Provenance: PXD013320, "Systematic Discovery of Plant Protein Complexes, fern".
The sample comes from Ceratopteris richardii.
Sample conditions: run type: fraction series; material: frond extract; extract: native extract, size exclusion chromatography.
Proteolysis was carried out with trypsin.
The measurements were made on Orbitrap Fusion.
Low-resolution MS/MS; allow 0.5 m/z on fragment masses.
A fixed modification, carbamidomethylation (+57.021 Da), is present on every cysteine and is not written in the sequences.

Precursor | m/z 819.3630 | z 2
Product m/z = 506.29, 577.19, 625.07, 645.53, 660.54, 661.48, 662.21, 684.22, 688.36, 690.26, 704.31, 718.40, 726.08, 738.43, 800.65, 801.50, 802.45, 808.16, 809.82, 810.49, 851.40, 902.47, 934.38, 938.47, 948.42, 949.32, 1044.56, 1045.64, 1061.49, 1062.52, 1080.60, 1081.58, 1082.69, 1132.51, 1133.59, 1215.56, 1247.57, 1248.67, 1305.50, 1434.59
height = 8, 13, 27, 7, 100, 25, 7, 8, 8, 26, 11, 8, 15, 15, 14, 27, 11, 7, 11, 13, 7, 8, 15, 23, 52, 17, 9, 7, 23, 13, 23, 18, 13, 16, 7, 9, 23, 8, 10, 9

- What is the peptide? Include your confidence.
  DFGADAIEDEEIEGK
Reliability: 0.99

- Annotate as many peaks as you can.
  704.31 -> y6; 948.42 -> y8; 1061.49 -> y9; 1132.51 -> y10; 1247.57 -> y11; 688.36 -> y13 2+; 506.29 -> b5; 577.19 -> b6; 690.26 -> b7; 934.38 -> b9; 1305.50 -> b12; 1434.59 -> b13; 662.21 -> a7; 810.49 -> precursor-H2O 2+; 949.32 -> y8 iso1; 1062.52 -> y9 iso1; 1133.59 -> y10 iso1; 1248.67 -> y11 iso1

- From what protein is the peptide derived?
  Uncharacterized protein (KP509_12G082700, A0A8T2TKM8), residues 247 to 261.

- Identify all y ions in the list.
  y6, y8, y9, y10, y11 and y13.

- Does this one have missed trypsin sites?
  No missed cleavages.